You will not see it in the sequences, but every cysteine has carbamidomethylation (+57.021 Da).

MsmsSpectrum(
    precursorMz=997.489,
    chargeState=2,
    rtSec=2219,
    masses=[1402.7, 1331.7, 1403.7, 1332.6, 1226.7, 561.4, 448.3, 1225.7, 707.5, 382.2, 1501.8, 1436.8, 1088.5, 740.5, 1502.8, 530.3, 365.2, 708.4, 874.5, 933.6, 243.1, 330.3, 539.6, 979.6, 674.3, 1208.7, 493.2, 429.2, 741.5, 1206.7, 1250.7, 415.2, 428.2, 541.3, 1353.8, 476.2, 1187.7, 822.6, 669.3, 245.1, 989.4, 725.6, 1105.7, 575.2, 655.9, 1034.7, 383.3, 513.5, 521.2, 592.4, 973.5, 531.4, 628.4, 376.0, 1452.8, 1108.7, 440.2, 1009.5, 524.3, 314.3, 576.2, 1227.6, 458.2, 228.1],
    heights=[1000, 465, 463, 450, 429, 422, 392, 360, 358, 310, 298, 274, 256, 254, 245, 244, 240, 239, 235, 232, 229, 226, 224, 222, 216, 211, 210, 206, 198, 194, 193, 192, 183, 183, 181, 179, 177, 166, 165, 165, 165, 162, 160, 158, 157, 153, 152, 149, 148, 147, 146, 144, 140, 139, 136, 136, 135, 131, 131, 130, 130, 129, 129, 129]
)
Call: YSNQVAGSVDVAEIIGEDK
P(correct): 99%
Monoisotopic mass: 1992.9640 Da
Explained intensity: 40%
Fragment assignments:
y2-NH3	245.1
b3	365.2
y4	448.3
b4-NH3	476.2
b4	493.2
y5	561.4
b5-NH3	575.2
b5	592.4
y6	674.3
y8	874.5
y9	973.5
y10	1088.5
y11	1187.7
y13	1331.7
y13 isotope	1332.6
y14	1402.7
y14 isotope	1403.7
y15	1501.8
y15 isotope	1502.8

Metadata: Recorded for this sample: organism: enrichment culture (Acetobacterium wieringae and Comamonas sp.); material: cells; medium: H2/bicarbonate minimal medium; treatment: isoprene; time: 10 days. Digestion: trypsin. Note that the data were acquired on Orbitrap Fusion Lumos with HCD fragmentation. Fragment m/z values are accurate only to about 0.5.